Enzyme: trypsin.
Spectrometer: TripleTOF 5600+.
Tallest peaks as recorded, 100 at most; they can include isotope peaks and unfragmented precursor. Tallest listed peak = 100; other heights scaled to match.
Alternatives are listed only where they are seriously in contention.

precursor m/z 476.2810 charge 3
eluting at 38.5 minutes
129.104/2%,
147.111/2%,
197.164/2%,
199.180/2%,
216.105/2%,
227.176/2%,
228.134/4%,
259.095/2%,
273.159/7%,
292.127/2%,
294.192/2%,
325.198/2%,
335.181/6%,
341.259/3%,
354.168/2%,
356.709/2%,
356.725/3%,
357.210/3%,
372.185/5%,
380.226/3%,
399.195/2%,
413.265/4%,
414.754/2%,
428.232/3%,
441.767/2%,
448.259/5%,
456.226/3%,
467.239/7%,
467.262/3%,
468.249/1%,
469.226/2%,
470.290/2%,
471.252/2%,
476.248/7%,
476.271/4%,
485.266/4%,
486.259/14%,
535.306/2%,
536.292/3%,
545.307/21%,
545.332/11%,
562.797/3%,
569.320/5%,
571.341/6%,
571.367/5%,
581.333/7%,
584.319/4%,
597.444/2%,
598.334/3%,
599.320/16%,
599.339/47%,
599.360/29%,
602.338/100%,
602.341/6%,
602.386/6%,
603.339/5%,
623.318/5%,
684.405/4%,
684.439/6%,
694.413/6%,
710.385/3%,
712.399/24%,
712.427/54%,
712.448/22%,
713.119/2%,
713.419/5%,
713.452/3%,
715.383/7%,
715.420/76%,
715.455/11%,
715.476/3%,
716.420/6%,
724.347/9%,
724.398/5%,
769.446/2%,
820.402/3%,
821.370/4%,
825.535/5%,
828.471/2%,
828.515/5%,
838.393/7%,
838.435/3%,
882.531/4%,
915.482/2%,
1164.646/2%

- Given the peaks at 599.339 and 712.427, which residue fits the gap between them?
  Measured gap 113.088 versus residue mass 113.084: a match to leucine or isoleucine (L/I).

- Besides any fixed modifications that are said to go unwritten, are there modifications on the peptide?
  No, there is none to report.

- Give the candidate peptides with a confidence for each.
  KVEEILLGPLGMK
Assignment confidence: 99%

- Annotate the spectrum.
  147.111 -> y1, 335.181 -> y3, 448.259 -> y4, 545.307 -> y5, 273.159 -> y5 2+, 602.338 -> y6, 715.420 -> y7, 828.515 -> y8, 414.754 -> y8 2+, 357.210 -> b3, 486.259 -> b4, 599.339 -> b5, 712.427 -> b6, 356.709 -> b6 2+, 413.265 -> b7 2+, 882.531 -> b8, 441.767 -> b8 2+, 129.104 -> y1-H2O, 468.249 -> b4-H2O, 469.226 -> b4-NH3, 581.333 -> b5-H2O, 694.413 -> b6-H2O, 199.180 -> int(IL-CO), 227.176 -> int(IL), 259.095 -> int(EE), 603.339 -> y6 isotope, 716.420 -> y7 isotope